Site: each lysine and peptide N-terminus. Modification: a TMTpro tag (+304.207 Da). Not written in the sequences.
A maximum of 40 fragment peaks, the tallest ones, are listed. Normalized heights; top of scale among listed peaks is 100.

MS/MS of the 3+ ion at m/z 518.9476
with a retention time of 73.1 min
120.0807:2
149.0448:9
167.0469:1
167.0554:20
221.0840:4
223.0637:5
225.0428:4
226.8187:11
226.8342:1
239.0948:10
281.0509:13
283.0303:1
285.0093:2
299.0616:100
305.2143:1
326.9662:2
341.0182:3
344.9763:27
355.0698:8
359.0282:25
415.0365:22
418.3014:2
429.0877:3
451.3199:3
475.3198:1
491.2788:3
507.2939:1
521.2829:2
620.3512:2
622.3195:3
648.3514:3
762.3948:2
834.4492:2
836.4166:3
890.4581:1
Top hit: EGMVDVVQFAR [good, 90%]
PTMs: only the fixed ones
Share of listed intensity explained: 6%
Backbone bonds with an ion: 6 of 10
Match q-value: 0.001
Species: Bdellovibrio bacteriovorus
Observed mass: 1553.821 Da
Peak labels: y4 = 521.2829 | y5 +V = 620.3512 | y7 +DV = 834.4492 | b2 +EG = 491.2788 | b3 +M = 622.3195 | b5 +VD = 836.4166 | F immonium = 120.0807 | cleaved tag = 305.2143

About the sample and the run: Organism(s): Bdellovibrio bacteriovorus HD100. Experimental condition: strain: HD100 and K-12 MG1655; material: cell pellet; genotype: wild type; medium: Ca/HEPES buffer. The digesting enzyme was trypsin. The experiment used Orbitrap Fusion Lumos as its mass spectrometer.